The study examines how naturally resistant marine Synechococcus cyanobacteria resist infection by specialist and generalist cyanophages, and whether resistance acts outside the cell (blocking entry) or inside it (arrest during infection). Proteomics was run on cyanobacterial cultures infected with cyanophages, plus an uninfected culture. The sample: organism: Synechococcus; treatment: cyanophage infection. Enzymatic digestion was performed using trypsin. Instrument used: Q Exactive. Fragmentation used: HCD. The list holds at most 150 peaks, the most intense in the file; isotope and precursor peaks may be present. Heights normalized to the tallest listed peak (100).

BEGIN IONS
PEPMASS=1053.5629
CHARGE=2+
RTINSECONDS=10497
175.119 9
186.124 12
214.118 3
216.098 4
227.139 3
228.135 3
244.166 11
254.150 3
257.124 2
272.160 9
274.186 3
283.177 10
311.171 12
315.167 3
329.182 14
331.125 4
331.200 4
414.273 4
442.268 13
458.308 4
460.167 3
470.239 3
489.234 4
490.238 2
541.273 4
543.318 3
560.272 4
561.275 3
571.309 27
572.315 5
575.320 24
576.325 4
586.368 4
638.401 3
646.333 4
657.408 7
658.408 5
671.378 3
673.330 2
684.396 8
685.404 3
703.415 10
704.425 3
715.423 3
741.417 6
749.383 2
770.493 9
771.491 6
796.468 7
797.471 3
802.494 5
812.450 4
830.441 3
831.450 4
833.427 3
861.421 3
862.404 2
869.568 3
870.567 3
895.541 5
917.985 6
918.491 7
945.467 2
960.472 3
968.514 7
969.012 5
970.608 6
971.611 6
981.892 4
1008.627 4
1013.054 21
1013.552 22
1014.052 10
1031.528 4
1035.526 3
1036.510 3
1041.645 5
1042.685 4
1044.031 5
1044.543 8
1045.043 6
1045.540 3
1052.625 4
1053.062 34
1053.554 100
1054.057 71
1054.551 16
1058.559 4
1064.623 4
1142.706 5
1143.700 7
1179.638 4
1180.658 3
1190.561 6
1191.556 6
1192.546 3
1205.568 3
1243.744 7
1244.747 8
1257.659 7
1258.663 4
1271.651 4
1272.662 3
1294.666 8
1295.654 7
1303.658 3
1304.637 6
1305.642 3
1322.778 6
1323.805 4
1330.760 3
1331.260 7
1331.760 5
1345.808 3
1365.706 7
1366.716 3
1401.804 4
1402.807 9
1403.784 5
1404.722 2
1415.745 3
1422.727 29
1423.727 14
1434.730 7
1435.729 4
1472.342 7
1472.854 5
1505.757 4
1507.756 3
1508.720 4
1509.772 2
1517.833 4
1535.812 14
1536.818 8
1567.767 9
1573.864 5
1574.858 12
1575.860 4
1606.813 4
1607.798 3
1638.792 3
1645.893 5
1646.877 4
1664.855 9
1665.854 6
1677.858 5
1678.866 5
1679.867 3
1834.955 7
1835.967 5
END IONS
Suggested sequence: [Carbamidomethyl]-ITGLELGADDYVVKPFSPK
Reliability: fairly high, 90%
Formula: C97H152N22O30 | Calculated monoisotopic mass: 2105.1045 Da | Bonds covered: 16 of 18 | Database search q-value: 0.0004 | Measured neutral mass: 2105.111 Da | Residues whose order the peaks leave open: P15-F16, P18-K19
What each peak is:
y2-NH3: 227.139
y2: 244.166
b2-H2O: 254.150
b2: 272.160
b3-H2O: 311.171
b3: 329.182
y3: 331.200
a4: 414.273
b4: 442.268
a5: 543.318
b5: 571.309
b5 13C: 572.315
y5: 575.320
y5 13C: 576.325
b6: 684.396
b6 13C: 685.404
y6: 703.415
y6 13C: 704.425
b7: 741.417
b8: 812.450
y17++: 917.985
y17++ 13C: 918.491
y18++: 968.514
y18++ 13C: 969.012
p-H2O++: 1044.543
p-H2O++ 13C: 1045.043
p-H2O++ 13C2: 1045.540
p++: 1053.554
p++ 13C: 1054.057
p++ 13C2: 1054.551
y9: 1064.623
y10: 1179.638
b11: 1205.568
y11: 1294.666
b12: 1304.637
b12 13C: 1305.642
y12: 1365.706
y12 13C: 1366.716
y13-H2O: 1404.722
y13: 1422.727
y13 13C: 1423.727
y14: 1535.812
y14 13C: 1536.818
y15: 1664.855
y15 13C: 1665.854
y17: 1834.955
y17 13C: 1835.967